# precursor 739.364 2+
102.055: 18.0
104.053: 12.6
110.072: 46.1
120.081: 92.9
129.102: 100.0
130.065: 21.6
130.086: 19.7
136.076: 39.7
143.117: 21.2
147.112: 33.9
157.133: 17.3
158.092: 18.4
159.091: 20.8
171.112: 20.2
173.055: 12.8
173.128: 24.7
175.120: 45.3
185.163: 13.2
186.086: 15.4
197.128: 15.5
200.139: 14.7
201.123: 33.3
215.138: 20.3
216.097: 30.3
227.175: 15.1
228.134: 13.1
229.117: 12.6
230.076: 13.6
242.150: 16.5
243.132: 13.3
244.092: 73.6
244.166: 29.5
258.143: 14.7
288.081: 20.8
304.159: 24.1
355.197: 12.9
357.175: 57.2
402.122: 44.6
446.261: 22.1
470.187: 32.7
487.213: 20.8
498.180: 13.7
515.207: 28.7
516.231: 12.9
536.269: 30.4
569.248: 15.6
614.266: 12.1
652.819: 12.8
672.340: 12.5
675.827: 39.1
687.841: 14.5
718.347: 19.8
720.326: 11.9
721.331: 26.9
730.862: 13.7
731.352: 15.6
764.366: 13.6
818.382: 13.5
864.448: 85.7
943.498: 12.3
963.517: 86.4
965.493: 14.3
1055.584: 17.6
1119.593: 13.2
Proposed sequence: DGDNIVGFDVDLAK
Confidence: very high
Monoisotopic mass: 1476.7096 Da
Cleavages seen: 8 of 13
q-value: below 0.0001
Source protein: High affinity arginine ABC transporter binding lipoprotein (BATR1942_10300, A0ABM5LZ24)
Species: Bacillus atrophaeus
Marked peaks: 147.112 = y1 | 446.261 = y4 | 864.448 = y8 | 963.517 = y9 | 173.055 = b2 | 288.081 = b3 | 402.122 = b4 | 515.207 = b5 | 614.266 = b6 | 818.382 = b8 | 129.102 = y1-H2O | 130.086 = y1-NH3 | 200.139 = y2-H2O | 201.123 = y2-NH3 | 498.180 = b5-NH3 | 487.213 = a5 | 730.862 = prec-NH3^2 | 120.081 = imm. F

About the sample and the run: Species sampled: Bacillus atrophaeus ATCC 9372. Sample conditions: strain: ATCC 9372; material: spores; extract: SDS-PAGE single band, trypsin digest. Digest: trypsin. Mass spectrometer used: Q Exactive HF.